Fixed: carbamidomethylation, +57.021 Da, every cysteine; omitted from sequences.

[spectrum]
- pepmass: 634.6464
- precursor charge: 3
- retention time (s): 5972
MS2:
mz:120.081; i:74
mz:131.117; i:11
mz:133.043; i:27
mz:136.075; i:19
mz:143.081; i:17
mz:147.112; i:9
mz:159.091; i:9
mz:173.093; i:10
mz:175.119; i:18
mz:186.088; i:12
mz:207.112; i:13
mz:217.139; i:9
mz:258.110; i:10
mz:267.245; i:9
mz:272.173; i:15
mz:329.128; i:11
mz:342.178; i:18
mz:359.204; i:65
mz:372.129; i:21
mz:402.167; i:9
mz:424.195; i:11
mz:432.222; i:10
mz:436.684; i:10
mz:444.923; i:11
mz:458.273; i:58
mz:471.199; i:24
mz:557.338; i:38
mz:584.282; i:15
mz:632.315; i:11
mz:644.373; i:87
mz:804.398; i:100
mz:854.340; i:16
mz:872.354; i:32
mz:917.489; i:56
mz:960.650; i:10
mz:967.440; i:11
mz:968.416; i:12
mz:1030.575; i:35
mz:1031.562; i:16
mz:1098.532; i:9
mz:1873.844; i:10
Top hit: AADGSPCNVLLCSVVPSR, 0.99
PTMs: only the fixed ones; Formula: C78H132N24O27S2; Theoretical neutral mass: 1900.9135 Da; Cleavages seen: 11 of 17; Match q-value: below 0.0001; Measured neutral mass: 1900.917 Da; Order taken from the database: G4-S5, P6-V9, P16-S17
Interpreted peaks: immonium C(cam) 133.04, b(2) 143.08, y(1) 175.12, b(3) 258.11, y(3)-NH3 342.18, y(3) 359.20, b(5) 402.17, y(4) 458.27, int(PCNV) 471.20, y(5) 557.34, y(6) 644.37, y(7) 804.40, b(9)-H2O 854.34, b(9) 872.35, y(8) 917.49, b(10)-H2O 967.44, b(10)-NH3 968.42, y(9) 1030.58, b(11) 1098.53

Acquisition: The biological material was derived from Homo sapiens. Experimental condition: material: L-PRF conditioned medium; extract: conditioned medium, 3 kDa ultrafiltration. Proteins were digested with trypsin. The instrument in this experiment was LTQ Orbitrap Elite; ions were fragmented by HCD.